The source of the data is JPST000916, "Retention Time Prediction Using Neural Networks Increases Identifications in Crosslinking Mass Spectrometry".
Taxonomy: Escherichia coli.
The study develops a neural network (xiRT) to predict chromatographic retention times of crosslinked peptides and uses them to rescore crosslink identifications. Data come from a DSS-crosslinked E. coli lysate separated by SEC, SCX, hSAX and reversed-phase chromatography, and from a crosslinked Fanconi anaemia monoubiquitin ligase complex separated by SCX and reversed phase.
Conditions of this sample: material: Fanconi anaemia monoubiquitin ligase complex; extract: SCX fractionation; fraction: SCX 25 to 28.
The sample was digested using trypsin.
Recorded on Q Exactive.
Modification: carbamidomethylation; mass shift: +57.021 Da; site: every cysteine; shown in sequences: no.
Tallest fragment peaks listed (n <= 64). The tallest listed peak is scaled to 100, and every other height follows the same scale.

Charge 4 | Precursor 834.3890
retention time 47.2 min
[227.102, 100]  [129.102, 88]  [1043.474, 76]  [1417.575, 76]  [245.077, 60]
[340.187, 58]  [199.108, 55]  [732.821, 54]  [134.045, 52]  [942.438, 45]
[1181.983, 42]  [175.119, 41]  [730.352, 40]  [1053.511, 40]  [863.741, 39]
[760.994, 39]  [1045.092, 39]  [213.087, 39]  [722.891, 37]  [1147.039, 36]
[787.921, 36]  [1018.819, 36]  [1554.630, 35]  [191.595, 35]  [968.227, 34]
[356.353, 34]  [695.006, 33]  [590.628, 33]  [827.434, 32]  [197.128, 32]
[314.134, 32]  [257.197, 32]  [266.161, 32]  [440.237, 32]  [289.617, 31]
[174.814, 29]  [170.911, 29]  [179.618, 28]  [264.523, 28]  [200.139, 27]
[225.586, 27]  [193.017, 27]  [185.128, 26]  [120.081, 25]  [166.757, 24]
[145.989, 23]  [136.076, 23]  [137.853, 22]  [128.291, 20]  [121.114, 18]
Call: KHFESTPDTPEIIATIHGEGYRFCGDLED, highly likely, 90%
Modified residues: only the fixed ones
Chemical formula: C146H216N38O50S
Calculated mass: 3333.5248 Da
Error: +0.6 ppm
Matched intensity: 29%
From protein: Aerobic respiration control protein ArcA (arcA, P0A9Q3)
Residues: 210-238
Taxon: Escherichia coli
Precursor neutral mass: 3333.527 Da
Peaks accounted for: imm(F) 120.081, y1 134.045, imm(Y) 136.076, y2-H2O 245.077, b2 266.161, int. TPD 314.134, int. PEI 340.187, b6 730.352, b8 942.438, b9 1043.474, y12 1417.575, y13 1554.630